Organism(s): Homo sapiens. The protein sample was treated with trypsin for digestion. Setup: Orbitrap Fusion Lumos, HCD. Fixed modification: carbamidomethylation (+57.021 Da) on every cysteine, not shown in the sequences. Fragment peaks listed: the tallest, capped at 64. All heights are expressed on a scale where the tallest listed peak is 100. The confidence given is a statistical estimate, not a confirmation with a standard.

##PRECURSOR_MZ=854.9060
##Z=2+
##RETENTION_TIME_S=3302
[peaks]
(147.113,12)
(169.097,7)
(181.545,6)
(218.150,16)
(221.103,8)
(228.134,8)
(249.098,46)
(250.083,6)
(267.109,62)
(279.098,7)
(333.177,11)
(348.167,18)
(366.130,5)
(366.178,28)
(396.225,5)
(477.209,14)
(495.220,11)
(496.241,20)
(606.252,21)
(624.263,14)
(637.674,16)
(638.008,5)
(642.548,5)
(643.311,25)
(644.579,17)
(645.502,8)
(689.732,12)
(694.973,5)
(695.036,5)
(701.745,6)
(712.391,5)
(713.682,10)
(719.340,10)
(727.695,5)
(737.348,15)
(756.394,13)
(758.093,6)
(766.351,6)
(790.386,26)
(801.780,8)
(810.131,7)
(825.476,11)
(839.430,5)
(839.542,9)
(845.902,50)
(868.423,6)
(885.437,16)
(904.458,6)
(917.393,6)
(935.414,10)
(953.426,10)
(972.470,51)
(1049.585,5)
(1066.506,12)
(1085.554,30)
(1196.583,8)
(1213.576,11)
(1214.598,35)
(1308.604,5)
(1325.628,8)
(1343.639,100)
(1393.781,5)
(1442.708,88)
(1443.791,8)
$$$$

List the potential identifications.
  EHVEEISELFYDAK (99%)

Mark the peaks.
- 147.11: y1
- 218.15: y2
- 249.10: b2-H2O
- 267.11: b2
- 279.10: int(YD)
- 333.18: y3
- 348.17: b3-H2O
- 366.18: b3
- 495.22: b4
- 496.24: y4
- 606.25: b5-H2O
- 624.26: b5
- 643.31: y5
- 719.34: b6-H2O
- 737.35: b6
- 756.39: y6
- 790.39: y13++
- 845.90: prec-H2O++
- 885.44: y7
- 935.41: b8-H2O
- 953.43: b8
- 972.47: y8
- 1066.51: b9
- 1085.55: y9
- 1196.58: y10-H2O
- 1213.58: b10
- 1214.60: y10
- 1325.63: y11-H2O
- 1343.64: y11
- 1442.71: y12